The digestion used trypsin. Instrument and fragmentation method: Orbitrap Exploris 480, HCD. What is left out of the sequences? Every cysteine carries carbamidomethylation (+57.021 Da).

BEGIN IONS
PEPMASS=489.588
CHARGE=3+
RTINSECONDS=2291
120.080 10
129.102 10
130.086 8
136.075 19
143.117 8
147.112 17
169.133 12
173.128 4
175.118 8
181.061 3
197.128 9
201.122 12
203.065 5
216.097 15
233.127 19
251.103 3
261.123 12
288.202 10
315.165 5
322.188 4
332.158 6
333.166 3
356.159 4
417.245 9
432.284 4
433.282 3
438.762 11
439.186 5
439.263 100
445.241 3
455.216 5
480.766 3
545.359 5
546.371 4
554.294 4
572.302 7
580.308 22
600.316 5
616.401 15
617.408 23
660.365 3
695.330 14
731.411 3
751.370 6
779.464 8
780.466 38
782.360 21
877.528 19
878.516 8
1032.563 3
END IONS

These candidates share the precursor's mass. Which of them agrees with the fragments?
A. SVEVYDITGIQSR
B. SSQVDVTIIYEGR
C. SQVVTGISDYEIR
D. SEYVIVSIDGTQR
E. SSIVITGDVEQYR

C, i.e. SQVVTGISDYEIR.

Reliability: 0.99
What each peak is:
- Imm-Y, 136.075
- y(1), 175.118
- b(2), 216.097
- y(2), 288.202
- b(3), 315.165
- y(3), 417.245
- b(6)-H2O, 554.294
- b(6), 572.302
- y(4), 580.308
- y(5), 695.330
- y(6), 782.360